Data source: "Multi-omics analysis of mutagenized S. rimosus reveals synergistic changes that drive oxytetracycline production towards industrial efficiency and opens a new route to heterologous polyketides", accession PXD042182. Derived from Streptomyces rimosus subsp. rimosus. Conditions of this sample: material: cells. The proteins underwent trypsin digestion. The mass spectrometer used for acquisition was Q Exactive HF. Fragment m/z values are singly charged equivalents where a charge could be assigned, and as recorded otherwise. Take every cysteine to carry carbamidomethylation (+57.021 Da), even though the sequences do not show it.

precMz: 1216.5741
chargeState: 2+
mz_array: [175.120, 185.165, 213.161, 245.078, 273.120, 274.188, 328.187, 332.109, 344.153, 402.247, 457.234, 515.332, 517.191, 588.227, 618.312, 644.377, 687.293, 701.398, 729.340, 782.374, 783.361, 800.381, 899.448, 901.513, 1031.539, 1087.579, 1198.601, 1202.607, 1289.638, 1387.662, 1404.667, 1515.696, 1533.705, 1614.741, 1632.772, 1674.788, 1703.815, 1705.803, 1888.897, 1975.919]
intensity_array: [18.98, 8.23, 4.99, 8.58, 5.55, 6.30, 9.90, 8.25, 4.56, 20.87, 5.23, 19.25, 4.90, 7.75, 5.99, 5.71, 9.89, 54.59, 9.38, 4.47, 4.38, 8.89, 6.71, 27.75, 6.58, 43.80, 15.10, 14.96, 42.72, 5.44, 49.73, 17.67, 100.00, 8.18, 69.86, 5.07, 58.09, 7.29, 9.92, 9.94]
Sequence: LVDESGQAVEDSDGETVGEIQVR - very high
Modifications: none | Precursor mass error: -0.6 ppm | Matched intensity: 89% | Bond coverage: 18 of 22 | Protein match: Long-chain-fatty-acid--CoA ligase (lcfB7, A0ABY3ZCG6) | Species: Streptomyces rimosus | Order not shown by the fragments: L1-V2, G6-Q7, G14-E15, T16-V17
Annotation:
y1 175.120
a2 185.165
b2 213.161
int(DE) 245.078
int(SGQ) 273.120
y2 274.188
b3 328.187
int(DES) 332.109
y3 402.247
b4 457.234
y4 515.332
y5 644.377
y6 701.398
b7 729.340
b8-18 782.374
b8-17 783.361
b8 800.381
b9 899.448
y8 901.513
y10 1087.579
y11 1202.607
y12 1289.638
y13 1404.667
y14-18 1515.696
y14 1533.705
y15 1632.772
y16 1703.815
y18 1888.897
y19 1975.919